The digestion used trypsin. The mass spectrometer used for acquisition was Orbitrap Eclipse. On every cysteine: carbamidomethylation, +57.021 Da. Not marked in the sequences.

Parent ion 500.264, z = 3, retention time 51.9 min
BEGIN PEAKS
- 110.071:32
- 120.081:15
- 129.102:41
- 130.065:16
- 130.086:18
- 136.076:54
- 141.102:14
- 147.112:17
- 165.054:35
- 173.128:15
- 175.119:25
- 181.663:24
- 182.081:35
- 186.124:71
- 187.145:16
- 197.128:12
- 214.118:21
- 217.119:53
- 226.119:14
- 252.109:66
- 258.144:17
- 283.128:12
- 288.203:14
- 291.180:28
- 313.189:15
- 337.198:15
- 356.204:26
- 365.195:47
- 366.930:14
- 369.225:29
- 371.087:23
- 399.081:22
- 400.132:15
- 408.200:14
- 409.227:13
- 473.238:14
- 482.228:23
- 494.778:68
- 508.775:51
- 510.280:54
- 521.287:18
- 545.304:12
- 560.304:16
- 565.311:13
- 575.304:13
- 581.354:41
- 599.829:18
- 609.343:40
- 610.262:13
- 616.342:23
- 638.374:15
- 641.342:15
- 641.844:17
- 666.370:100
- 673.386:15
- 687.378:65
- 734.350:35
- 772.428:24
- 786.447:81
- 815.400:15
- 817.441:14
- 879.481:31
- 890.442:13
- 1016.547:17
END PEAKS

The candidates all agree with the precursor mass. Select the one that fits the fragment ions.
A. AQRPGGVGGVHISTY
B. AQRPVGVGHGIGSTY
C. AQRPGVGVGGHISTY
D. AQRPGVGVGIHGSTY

Best fit: C
Matching b and y ions: 9 for A, 7 for B, 12 for C and 9 for D.

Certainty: 0.99
Explained peaks: 182.081 y1, 283.128 y2, 734.350 y7, 890.442 y9, 356.204 b3, 510.280 b5, 609.343 b6, 666.370 b7, 879.481 b10, 1016.547 b11, 508.775 b11 2+, 565.311 b12 2+, 815.400 y8-H2O, 408.200 y8-H2O 2+, 641.342 y13-H2O 2+, 599.829 b13-H2O 2+, 581.354 a6, 638.374 a7, 214.118 int(GVG), 252.109 int(GGH), 313.189 int(GVGV), 365.195 int(GGHI), 110.071 Imm-H, 136.076 Imm-Y, 641.844 y13-H2O 2+ isotope